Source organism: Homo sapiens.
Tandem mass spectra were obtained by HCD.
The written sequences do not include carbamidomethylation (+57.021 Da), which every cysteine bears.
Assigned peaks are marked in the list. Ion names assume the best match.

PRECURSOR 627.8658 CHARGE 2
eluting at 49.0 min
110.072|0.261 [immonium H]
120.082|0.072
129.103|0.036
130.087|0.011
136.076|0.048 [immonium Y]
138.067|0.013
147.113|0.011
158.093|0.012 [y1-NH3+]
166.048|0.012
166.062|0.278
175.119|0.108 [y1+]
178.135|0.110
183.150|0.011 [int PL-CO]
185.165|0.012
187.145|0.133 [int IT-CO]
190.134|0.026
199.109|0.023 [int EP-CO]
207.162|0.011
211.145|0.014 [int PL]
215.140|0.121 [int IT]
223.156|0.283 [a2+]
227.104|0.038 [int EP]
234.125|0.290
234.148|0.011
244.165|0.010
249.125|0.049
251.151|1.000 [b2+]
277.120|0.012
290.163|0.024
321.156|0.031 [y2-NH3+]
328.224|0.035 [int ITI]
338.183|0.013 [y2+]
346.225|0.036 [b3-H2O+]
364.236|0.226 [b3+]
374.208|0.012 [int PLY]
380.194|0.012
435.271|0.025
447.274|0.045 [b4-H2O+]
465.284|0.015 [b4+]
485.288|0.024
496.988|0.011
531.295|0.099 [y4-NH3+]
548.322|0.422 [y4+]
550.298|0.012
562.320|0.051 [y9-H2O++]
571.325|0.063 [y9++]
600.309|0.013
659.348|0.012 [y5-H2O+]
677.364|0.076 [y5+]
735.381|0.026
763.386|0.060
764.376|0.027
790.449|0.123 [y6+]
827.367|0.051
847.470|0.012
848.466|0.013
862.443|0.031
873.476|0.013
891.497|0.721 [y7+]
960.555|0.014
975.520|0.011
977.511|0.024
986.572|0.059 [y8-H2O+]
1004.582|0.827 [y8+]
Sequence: IHITIEPLYR
Conf.: confident, 99%
Modifications: none; Chemical formula: C59H95N15O15; Precursor error: +3.1 ppm; Bonds covered: 8 of 9; Source protein: THO complex subunit 2 (THOC2, Q8NI27); Location: 387-396; Species: Homo sapiens; Precursor neutral mass: 1253.717 Da